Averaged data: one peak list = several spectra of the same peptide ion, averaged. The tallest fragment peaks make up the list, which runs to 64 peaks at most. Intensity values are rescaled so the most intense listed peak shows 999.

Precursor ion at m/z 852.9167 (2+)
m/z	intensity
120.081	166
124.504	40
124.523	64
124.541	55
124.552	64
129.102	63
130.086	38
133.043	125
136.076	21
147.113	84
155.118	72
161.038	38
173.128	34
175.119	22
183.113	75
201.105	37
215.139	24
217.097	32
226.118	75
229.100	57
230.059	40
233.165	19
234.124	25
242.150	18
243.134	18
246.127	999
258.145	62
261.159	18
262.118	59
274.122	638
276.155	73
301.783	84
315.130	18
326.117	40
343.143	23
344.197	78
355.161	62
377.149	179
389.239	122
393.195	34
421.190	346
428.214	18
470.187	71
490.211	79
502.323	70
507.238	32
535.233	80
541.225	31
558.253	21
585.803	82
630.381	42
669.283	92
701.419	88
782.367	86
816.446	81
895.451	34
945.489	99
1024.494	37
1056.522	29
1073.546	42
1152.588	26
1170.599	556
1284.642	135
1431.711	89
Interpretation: C[+57.0215]LFNPQEDAQILEK, probability 99%
PTMs: carbamidomethylation on C1
Elemental formula: C74H117N19O25S
Calculated monoisotopic mass: 1703.8189 Da
Matched intensity: 78%
From protein: Serine/threonine kinase YeaG (yeaG, P0ACY3)
Protein's organism: Escherichia coli
Peak identities: a2+ 246.13; b2+ 274.12; y10+ 1170.60; b3+ 421.19; Imm-F 120.08; y11+ 1284.64; a1+ 133.04; y3+ 389.24; y8+ 945.49; internal PQEDAQ 669.28; y12+ 1431.71; y6+ 701.42; y1+ 147.11; y10++ 585.80; y7+ 816.45; b4+ 535.23; internal PQ 226.12; y2+ 276.16; internal PQED 470.19; y4+ 502.32; y1-H2O+ 129.10; y2-H2O+ 258.15; internal PQE 355.16; internal FN 262.12; y5+ 630.38; y9+ 1073.55; y1-NH3+ 130.09; a3+ 393.20; a4+ 507.24; internal PQEDA 541.23; y9-NH3+ 1056.52; y10-H2O+ 1152.59; internal FN-CO 234.12; internal LE-CO 215.14; internal LF-CO 233.17; internal QI 242.15; internal DAQ 315.13; internal LE 243.13; internal LF 261.16; internal DAQI 428.21

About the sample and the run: Sample origin: Escherichia coli. Fragmentation was done with HCD.